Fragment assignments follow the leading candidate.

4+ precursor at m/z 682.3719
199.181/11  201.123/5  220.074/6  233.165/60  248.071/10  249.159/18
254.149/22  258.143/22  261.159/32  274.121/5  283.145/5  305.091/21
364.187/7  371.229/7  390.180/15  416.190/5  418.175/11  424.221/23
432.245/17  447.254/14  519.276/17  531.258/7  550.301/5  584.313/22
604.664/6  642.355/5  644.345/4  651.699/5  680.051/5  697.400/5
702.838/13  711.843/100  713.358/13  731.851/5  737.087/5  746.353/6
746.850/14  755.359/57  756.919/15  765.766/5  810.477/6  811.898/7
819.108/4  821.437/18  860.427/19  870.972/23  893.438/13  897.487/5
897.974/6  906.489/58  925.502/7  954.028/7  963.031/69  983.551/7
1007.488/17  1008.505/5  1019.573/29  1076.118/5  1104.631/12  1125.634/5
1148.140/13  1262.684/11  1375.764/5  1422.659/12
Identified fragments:
- 447.254: y4
- 584.313: y5 +H
- 697.400: y6 +I
- 810.477: y7 +I
- 925.502: y8 +D
- 1125.634: y10 +SL
- 1262.684: y11 +H
- 1375.764: y12 +L
- 756.919: y13(2+) +H
- 821.437: y14(2+) +E
- 870.972: y15(2+) +V
- 906.489: y16(2+) +A
- 604.664: y16(3+)
- 963.031: y17(2+) +L
- 642.355: y17(3+)
- 1019.573: y18(2+) +L
- 680.051: y18(3+)
- 1076.118: y19(2+) +L
- 1104.631: y20(2+) +G
- 1148.140: y21(2+) +S
- 765.766: y21(3+)
- 819.108: y22(3+) +C[+57.0215]
- 897.974: y16-17(2+)
- 954.028: y17-18(2+)
- 254.149: b3-18
- 897.487: b9-18
- 258.143: int. SGL
- 305.091: int. C[+57.0215]SG
- 371.229: int. SGLL
- 418.175: int. IC[+57.0215]SG
Assignment: ASIC[+57.0215]SGLLLAVEHLHSLDIIHSNVK [0.99]
Modifications: carbamidomethylation on C4
Molecular formula: C120H200N34O36S
Calculated mass: 2725.4585 Da
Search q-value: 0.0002
From protein: Interleukin-1 receptor-associated kinase-like 2 (Irak2, Q8CFA1)
Protein positions: 311-335
Protein's organism: Mus musculus
Observed mass: 2725.458 Da
Residues the ladder does not order: A1-I3, S16-L17, S22-K25

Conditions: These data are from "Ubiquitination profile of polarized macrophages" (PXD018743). Biological source: Mus musculus. Conditions of this sample: material: macrophages; treatment: interleukin-4; extract: K-ε-GG ubiquitin remnant peptide enrichment. Proteolytic enzyme: trypsin. Note that the data were acquired on Q Exactive with HCD fragmentation.